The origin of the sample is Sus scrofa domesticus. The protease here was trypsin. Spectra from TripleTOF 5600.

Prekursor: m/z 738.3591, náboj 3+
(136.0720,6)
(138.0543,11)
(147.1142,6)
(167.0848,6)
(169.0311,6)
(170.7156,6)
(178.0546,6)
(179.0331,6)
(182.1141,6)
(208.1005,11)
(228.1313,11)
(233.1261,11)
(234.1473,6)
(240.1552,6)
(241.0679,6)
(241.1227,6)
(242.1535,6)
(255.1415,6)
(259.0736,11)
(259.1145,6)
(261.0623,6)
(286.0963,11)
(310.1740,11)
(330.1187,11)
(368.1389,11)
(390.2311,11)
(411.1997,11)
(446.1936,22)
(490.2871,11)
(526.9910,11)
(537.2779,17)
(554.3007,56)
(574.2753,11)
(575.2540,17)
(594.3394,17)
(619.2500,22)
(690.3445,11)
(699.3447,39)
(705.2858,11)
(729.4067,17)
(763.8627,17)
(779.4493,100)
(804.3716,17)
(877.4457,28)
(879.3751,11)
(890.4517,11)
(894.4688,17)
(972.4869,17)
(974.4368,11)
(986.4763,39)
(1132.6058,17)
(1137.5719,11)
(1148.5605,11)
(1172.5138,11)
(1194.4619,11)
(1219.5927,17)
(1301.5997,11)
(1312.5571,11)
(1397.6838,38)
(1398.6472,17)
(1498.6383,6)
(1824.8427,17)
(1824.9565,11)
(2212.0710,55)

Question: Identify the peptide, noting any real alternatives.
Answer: LQM[Oxidation]ANLEPYNEDPKPQGPR
Confidence in the match: confident
Competing matches: nothing close

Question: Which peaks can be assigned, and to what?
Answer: {"y7": 779.4493, "y5": 554.3007, "y12(2+)": 699.3447, "y17(2+)": 986.4763, "y12": 1397.6838, "y15(2+)": 877.4457, "y5-17": 537.2779, "y13(2+)": 763.8627, "y8": 894.4688, "y12-18(2+)": 690.3445, "y7(2+)": 390.2311, "b5": 574.2753, "y10": 1137.5719, "b11-18": 1301.5997, "b2": 242.1535, "y2-17": 255.1415}

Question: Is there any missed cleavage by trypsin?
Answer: Missed sites: 0.

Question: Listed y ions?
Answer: y5, y7, y8, y10, y12, y13, y15 and y17.